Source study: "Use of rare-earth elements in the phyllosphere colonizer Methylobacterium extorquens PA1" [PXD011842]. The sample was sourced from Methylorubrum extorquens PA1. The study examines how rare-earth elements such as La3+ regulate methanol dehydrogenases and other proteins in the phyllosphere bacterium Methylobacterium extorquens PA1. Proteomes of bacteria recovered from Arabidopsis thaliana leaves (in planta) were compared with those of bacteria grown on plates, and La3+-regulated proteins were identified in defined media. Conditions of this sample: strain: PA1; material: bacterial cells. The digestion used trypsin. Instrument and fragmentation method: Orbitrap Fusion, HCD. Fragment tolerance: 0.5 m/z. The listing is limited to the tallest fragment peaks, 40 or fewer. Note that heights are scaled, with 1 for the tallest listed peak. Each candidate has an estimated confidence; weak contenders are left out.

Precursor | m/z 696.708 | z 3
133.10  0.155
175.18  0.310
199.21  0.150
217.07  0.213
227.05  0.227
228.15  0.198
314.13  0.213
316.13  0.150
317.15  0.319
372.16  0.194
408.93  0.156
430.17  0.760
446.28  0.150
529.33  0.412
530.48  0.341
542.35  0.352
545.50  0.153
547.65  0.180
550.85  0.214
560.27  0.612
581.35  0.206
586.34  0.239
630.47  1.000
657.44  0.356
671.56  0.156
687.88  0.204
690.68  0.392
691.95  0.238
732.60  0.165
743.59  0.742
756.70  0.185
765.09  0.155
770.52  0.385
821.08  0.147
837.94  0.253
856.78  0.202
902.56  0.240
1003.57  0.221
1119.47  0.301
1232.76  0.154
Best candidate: LMSEVPEMSDIIITVLAAR (prob. 0.99)
Chemical formula: C91H158N22O29S2 | Matched intensity: 64% | Cleavages seen: 11 of 18 | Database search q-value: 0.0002
Fragment annotation:
630.47,y6
430.17,y4
743.59,y7
560.27,b5 or b10^2+
529.33,y5
690.68,prec-H2O^3+
657.44,b6
542.35,b5-H2O or y10^2+
317.15,y3
175.18,y1
1119.47,b10
586.34,y11^2+
227.05,b2-H2O
314.13,b3-H2O
217.07,a2
856.78,y8
765.09,y14^2+
1232.76,b11
316.13,y6^2+
821.08,b15-H2O^2+